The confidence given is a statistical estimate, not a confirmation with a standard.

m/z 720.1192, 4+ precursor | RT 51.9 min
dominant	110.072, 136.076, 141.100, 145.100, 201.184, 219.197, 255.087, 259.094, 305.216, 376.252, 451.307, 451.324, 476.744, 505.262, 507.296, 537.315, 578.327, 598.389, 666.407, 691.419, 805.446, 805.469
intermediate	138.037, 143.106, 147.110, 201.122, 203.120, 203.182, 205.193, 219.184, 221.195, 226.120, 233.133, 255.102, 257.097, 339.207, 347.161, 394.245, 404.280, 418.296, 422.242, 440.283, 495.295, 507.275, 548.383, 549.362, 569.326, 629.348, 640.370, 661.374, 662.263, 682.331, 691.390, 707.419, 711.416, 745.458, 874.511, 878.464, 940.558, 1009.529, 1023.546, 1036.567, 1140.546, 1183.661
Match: (itraq8)-AMALNM(ox)GMLASYDQSVEFFK(itraq8)
Probability correct: 0.98
Other contenders: none
Modified residues: an iTRAQ 8-plex tag on the N-terminus, oxidation on M6 and an iTRAQ 8-plex tag on K20 | Molecular formula: C114[13C]14H201N29[15N]2O37S3 | Theoretical neutral mass: 2876.4372 Da | Share of listed intensity explained: 28% | Measured neutral mass: 2876.448 Da
Peak annotations:
136.076  Y immonium
305.216  intact tag
376.252  b1
451.324  y1
507.296  b2
578.327  b3
598.389  y2
691.419  b4
745.458  y3
805.446  b5
874.511  y4
1009.529  b7
1140.546  b8

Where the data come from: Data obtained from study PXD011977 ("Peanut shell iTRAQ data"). Sample organism: Arachis hypogaea. Sample details: run type: fraction series; material: shell; extract: high-pH reversed-phase peptide fraction; itraq channels: mixed treatment conditions. Proteins were subjected to digestion with trypsin. Instrument used: TripleTOF 5600.